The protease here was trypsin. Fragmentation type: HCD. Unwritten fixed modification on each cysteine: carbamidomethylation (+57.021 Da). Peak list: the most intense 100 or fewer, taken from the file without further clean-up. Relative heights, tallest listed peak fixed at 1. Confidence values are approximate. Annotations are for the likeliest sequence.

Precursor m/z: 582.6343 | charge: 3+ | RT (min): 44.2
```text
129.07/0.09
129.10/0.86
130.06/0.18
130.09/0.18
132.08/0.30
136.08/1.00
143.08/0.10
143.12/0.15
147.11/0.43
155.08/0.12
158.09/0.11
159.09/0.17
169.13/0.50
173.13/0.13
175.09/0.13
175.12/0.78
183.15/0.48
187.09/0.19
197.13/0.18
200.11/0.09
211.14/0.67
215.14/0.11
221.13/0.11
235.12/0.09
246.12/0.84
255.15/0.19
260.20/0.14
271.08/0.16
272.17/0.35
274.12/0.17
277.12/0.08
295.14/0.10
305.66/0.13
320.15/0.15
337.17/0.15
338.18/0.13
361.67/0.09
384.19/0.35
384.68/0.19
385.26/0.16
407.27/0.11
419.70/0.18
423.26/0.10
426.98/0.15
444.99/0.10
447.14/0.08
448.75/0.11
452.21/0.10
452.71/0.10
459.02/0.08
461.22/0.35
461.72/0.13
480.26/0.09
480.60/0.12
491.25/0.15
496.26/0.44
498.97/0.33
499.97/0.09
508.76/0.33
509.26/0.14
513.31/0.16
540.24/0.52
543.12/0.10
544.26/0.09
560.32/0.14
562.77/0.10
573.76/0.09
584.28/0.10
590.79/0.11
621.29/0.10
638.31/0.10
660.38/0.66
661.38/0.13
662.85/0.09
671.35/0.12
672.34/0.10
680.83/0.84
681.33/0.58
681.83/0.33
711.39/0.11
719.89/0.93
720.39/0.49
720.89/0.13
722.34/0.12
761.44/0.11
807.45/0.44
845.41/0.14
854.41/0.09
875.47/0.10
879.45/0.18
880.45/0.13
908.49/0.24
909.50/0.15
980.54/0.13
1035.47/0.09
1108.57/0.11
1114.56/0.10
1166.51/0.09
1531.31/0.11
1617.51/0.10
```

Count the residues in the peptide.
Residue count: 14.

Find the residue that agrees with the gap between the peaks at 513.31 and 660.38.
The observed gap, 147.07, agrees with the residue mass of phenylalanine (F), 147.07.

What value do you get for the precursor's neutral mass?
Mass (neutral) 1744.881 Da, computed as (m/z − 1.00728) × 3.

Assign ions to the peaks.
b4++ 246.12, y1+ 175.12, y5+ 660.38, y6+ 807.45, y2+ 272.17, b6++ 384.19, b8-H2O++ 461.22, y7+ 908.49, y2-NH3+ 255.15, b6++ iso1 384.68, b7++ 419.70, y3+ 385.26, y4+ 513.31, b2-NH3+ 320.15, b2+ 337.17, b4+ 491.25, y7+ iso1 909.50, y5+ iso1 661.38, b8-H2O++ iso1 461.72, y1-NH3+ 158.09, y9+ 1108.57, b5+ 638.31, b5-NH3+ 621.29, b1+ 200.11

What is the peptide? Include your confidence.
[+43.0058]-RHPGFEATFFQLPR
Certainty: 99%

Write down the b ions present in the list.
b1, b2, b4, b5, b6 and b7.

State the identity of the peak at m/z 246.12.
The signal at m/z 246.12 corresponds to b4++, namely the first 4 residues (RHPG), charge 2+.

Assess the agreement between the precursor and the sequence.
Theoretical m/z 582.6339; mass error +0.7 ppm.